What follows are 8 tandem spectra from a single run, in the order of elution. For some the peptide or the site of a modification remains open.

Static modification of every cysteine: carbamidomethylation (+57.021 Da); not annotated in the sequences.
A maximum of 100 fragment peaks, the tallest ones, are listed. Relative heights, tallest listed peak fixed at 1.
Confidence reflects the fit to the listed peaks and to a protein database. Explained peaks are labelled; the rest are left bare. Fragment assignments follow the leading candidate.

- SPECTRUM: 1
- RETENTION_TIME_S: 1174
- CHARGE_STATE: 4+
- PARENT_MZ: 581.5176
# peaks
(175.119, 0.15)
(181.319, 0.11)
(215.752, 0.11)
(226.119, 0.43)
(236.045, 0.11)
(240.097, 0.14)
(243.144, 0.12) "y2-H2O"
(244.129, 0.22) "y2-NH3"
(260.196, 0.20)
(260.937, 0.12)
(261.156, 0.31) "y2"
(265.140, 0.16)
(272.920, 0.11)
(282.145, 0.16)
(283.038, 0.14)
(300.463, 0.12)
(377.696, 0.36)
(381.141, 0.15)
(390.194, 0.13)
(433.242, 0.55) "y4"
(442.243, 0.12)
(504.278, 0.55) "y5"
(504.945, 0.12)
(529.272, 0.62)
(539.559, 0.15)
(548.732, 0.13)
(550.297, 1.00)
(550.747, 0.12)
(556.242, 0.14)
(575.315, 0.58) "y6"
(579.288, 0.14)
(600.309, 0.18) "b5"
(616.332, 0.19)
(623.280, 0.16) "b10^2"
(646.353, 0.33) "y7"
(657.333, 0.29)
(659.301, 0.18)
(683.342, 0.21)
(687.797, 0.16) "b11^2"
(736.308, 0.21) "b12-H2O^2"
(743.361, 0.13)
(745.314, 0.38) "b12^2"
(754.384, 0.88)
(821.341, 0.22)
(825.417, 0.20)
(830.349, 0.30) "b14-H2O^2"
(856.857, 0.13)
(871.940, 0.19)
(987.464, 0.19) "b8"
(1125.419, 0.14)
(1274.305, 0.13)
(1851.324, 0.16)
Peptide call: KADRESHYEEEDTSAAATANK
Probability correct: 0.99
Lower-ranked matches: none close
Precursor error: +2.3 ppm | Protein match: FACT complex subunit (SUPT16H, A0A671XDR1) | Measured neutral mass: 2322.041 Da

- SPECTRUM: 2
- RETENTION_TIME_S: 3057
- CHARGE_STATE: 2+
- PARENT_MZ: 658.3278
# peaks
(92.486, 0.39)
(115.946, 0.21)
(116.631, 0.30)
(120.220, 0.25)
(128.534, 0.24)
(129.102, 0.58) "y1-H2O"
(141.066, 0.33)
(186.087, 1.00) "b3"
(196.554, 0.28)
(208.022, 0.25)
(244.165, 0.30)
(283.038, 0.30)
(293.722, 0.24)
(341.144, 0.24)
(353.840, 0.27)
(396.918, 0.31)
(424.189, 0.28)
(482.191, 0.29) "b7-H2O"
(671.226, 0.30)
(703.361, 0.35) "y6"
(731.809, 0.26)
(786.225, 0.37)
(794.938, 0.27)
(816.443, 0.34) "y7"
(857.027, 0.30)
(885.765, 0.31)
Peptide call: GGAAGEGLEAELNK
Probability correct: 0.60
Lower-ranked matches: none close
Measured neutral mass: 1314.641 Da

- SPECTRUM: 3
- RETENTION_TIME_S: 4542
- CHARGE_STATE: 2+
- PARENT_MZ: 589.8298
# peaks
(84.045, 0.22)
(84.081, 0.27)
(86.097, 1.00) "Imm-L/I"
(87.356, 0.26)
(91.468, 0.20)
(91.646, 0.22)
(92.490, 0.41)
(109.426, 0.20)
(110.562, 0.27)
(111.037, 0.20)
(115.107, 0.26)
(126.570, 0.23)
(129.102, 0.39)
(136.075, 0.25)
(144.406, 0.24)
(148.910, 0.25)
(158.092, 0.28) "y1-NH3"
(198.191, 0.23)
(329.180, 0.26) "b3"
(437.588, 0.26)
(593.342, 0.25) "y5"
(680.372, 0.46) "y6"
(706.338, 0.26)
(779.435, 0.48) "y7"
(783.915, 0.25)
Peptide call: LTNAVSGFTLR
Probability correct: 0.90
Lower-ranked matches: none close
Precursor error: -0.4 ppm | Protein match: Apple domain-containing protein (LOC115578350, A0A671U235) | Measured neutral mass: 1177.645 Da

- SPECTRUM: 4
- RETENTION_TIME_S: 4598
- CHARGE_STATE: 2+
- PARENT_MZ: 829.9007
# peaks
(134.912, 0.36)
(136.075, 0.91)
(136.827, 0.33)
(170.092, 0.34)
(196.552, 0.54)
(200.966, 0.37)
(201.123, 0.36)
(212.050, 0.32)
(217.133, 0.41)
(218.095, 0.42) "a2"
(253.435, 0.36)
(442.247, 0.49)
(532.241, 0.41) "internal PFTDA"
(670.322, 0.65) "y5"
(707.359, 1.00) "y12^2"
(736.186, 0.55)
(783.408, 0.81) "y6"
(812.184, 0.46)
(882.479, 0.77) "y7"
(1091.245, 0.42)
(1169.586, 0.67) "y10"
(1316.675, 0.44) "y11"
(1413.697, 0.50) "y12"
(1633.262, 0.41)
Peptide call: NMPFTDAVIHETQR
Probability correct: 0.90
Lower-ranked matches: none close
Precursor error: -0.8 ppm | Measured neutral mass: 1657.787 Da

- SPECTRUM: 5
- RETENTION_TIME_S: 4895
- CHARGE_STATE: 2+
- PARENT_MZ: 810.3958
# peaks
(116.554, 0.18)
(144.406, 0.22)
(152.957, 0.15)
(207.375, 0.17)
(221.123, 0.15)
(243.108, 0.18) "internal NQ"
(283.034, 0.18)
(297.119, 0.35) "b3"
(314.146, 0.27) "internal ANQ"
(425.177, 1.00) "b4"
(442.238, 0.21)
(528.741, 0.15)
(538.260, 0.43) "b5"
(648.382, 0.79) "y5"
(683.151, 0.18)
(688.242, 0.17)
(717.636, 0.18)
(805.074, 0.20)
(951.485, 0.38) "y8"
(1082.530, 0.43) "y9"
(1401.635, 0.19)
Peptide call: [Gln->pyro-Glu]-QANQLMSTDPTRFK
Probability correct: 0.90
Lower-ranked matches: none close
Precursor error: -0.2 ppm | Protein match: Urocanate hydratase (UROC1, A0A671W113) | Measured neutral mass: 1618.777 Da

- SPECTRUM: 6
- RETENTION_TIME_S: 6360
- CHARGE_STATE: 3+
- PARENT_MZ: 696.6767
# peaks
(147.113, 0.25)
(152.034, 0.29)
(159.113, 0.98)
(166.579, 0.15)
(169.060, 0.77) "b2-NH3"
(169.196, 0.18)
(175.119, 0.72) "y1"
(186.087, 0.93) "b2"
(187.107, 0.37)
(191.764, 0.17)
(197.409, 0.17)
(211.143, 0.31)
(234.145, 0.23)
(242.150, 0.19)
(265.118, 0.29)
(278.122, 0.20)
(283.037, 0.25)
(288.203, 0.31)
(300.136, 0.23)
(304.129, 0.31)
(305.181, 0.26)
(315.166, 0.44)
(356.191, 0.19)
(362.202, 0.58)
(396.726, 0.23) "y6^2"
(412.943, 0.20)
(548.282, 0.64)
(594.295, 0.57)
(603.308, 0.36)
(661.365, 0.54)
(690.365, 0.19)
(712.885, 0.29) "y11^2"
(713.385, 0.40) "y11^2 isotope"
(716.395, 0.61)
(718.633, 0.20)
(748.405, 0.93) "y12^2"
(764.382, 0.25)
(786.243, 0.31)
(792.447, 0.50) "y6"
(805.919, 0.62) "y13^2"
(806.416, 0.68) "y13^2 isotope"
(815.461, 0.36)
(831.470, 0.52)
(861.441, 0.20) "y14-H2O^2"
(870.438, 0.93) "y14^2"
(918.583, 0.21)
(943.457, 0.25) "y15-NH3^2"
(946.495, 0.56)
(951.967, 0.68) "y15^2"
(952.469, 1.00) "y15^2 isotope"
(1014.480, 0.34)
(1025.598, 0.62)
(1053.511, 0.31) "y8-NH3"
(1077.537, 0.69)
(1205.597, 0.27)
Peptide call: GQYEDALQIYDSQVFRR
Probability correct: 0.90
Lower-ranked matches: none close
Precursor error: +0.5 ppm | Protein match: Tetratricopeptide repeat protein 38 (TTC38, A0A671YTU2) | Measured neutral mass: 2087.008 Da
Likely co-fragmented peptide: SVQMDGLLWGASK (2+, m/z 696.35): y1 147.113, b2 187.107, y2 234.145, y3 305.181, b3 315.166, y4 362.202, y5 548.282, y6 661.365, y8 831.470, y9 946.495, y10 1077.537, y11 1205.597

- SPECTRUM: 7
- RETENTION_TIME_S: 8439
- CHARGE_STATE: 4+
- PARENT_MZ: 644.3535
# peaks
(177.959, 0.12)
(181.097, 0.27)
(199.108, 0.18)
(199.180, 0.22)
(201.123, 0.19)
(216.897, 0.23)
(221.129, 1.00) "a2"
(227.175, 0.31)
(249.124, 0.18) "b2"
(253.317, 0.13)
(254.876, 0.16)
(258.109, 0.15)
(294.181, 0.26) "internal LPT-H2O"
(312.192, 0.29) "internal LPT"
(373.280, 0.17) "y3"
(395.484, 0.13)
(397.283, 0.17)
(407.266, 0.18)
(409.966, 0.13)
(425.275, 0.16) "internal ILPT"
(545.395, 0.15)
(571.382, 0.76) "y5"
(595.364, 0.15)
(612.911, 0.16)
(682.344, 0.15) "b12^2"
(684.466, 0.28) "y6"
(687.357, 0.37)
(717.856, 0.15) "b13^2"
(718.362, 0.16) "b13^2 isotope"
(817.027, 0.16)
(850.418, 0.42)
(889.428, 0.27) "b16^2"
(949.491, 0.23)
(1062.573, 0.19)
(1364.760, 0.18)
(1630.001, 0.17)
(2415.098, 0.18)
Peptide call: TFEQLHATIGHQALDDILPTLLK
Probability correct: 0.90
Lower-ranked matches: none close
Precursor error: -0.2 ppm | Protein match: GCN1 activator of EIF2AK4 (GCN1, A0A671VTA2) | Measured neutral mass: 2573.385 Da
Likely co-fragmented peptide: LLIVYPWTQR (2+, m/z 644.87): b2 227.175, y5 687.357, y6 850.418, y7 949.491, y8 1062.573

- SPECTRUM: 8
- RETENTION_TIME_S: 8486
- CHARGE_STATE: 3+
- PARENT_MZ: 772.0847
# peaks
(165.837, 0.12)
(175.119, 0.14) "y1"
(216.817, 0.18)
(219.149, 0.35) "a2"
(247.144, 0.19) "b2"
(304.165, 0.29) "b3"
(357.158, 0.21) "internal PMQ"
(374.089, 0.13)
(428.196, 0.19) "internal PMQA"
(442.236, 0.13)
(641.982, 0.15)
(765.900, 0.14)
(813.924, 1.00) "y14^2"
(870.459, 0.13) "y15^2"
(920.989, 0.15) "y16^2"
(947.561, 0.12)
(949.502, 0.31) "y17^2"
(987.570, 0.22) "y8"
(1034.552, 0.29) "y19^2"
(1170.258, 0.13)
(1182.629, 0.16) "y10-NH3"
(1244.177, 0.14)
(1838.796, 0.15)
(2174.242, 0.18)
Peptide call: FVGLGTLPMQAPDLAVLEMRR
Probability correct: 0.90
Lower-ranked matches: none close
Precursor error: -0.6 ppm | Protein match: 2-amino-3-carboxymuconate-6-semialdehyde decarboxylase (ACMSD, A0A671VSR5) | Measured neutral mass: 2313.232 Da

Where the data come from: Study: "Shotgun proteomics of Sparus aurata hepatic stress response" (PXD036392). Derived from Sparus aurata. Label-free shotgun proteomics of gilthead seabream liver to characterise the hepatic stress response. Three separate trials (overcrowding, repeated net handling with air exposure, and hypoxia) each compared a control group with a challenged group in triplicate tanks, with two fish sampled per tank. Digestion enzyme: trypsin. Data were collected on Q Exactive.